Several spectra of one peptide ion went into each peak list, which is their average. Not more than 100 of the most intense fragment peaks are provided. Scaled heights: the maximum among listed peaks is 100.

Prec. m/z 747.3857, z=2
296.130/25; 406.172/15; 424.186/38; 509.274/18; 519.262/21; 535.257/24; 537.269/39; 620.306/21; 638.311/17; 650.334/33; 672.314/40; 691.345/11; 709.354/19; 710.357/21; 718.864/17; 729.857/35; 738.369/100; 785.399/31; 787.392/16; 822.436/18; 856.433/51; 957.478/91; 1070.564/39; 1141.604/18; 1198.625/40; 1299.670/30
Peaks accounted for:
ion	m/z
b3	296.130
b5-H2O	406.172
b5	424.186
a6	509.274
b6-H2O	519.262
y4	535.257
b6	537.269
b7-H2O	620.306
b7	638.311
y12++	650.334
y5	672.314
b8-H2O	691.345
b8	709.354
y13-NH3++	710.357
y13++	718.864
precursor-H2O++	738.369
y6	785.399
b9	822.436
y7	856.433
y8	957.478
y9	1070.564
y10	1141.604
y11	1198.625
y12	1299.670
Likeliest peptide: GHTGAITALHC[Carbamidomethyl]VTR
Confidence: 99%
Mods: carbamidomethylation on C11; Matched intensity: 94%; Bond coverage: 10 of 13; Stretches of unproven order: C11-R14

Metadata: Source organism: Zea mays. The experiment used CID for fragmentation.